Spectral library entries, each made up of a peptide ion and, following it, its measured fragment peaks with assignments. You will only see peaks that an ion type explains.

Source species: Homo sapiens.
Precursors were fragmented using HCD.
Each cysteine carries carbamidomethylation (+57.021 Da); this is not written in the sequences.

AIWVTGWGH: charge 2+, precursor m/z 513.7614
110.071 10 [immonium H]
156.077 34 [y1]
157.133 84 [a2]
159.091 100 [immonium W]
185.128 22 [b2]
213.098 50 [y2]
258.160 34 [int. WV-CO]
286.156 11 [int. WV]
371.209 18 [b3]
399.180 15 [y3]
456.199 22 [y4]
557.245 85 [y5]
656.316 45 [y6]
842.398 41 [y7]
Probability correct: 99%

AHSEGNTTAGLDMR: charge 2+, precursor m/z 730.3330
110.072 14 [immonium H]
175.119 7 [y1]
181.108 20 [a2]
209.103 100 [b2]
225.098 6 [int. HS]
278.124 8 [b3-H2O]
289.133 2 [y2-NH3]
296.135 17 [b3]
306.159 63 [y2]
354.141 1 [int. HSE]
397.184 1 [a4]
404.162 1 [y3-NH3]
407.167 5 [b4-H2O]
421.190 3 [y3]
425.177 5 [b4]
482.198 2 [b5]
591.291 7 [y5]
596.240 3 [b6]
662.332 5 [y6]
679.278 2 [b7-H2O]
685.809 5 [y13-H2O++]
686.310 5 [y13-H2O++ M+1]
694.814 16 [y13++]
697.293 2 [b7]
721.327 14 [parent-H2O++]
763.379 8 [y7]
780.328 1 [b8-H2O]
798.332 1 [b8]
851.366 1 [b9-H2O]
864.422 6 [y8]
869.369 2 [b9]
961.434 1 [y9-NH3]
978.467 6 [y9]
1018.468 1 [y10-NH3]
1035.489 20 [y10]
1136.485 2 [b12-H2O]
1146.523 3 [y11-H2O]
1147.501 1 [y11-NH3]
1154.505 6 [b12]
1164.533 19 [y11]
1233.550 8 [y12-H2O]
1251.563 69 [y12]
Probability correct: 99%

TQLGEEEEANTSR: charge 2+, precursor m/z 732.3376
175.121 4 [y1]
187.073 3 [int. GE]
202.121 3 [a2]
212.105 4 [b2-H2O]
230.116 100 [b2]
259.094 2 [int. EE]
262.153 4 [y2]
343.200 14 [b3]
363.201 5 [y3]
477.244 10 [y4]
548.287 19 [y5]
617.783 9 [y11++]
673.303 2 [y12-NH3++]
677.327 19 [y6]
723.335 7 [parent-H2O++]
788.365 3 [y7-H2O]
806.368 24 [y7]
935.412 33 [y8]
1064.451 15 [y9]
1104.465 4 [y10-NH3]
1121.482 80 [y10]
1217.550 4 [y11-NH3]
1234.567 89 [y11]
Probability correct: 99%

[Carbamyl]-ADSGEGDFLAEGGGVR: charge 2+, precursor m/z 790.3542
102.055 10 [immonium E]
115.050 25 [b1]
120.081 39 [immonium F]
145.061 7 [int. SG]
159.076 8 [int. GE-CO]
173.055 8 [int. GD]
175.119 30 [y1]
187.071 28 [int. GE]
230.077 36 [b2]
244.092 8 [int. GEG]
256.092 7 [int. SGE-H2O]
274.104 7 [int. SGE]
289.116 8 [a3]
299.099 13 [b3-H2O]
302.096 8 [int. EGD]
317.110 12 [b3]
320.124 7 [int. GDF]
331.124 10 [int. SGEG]
331.207 9 [y3]
356.119 28 [b4-H2O]
359.120 7 [int. GEGD]
388.231 8 [y4]
428.225 9 [y5-NH3]
556.286 6 [y6-H2O]
574.294 37 [y6]
645.331 99 [y7]
758.415 56 [y8]
905.484 72 [y9]
1020.512 32 [y10]
1059.519 6 [y11-H2O]
1077.532 100 [y11]
1206.576 19 [y12]
1263.601 22 [y13]
Probability correct: 99%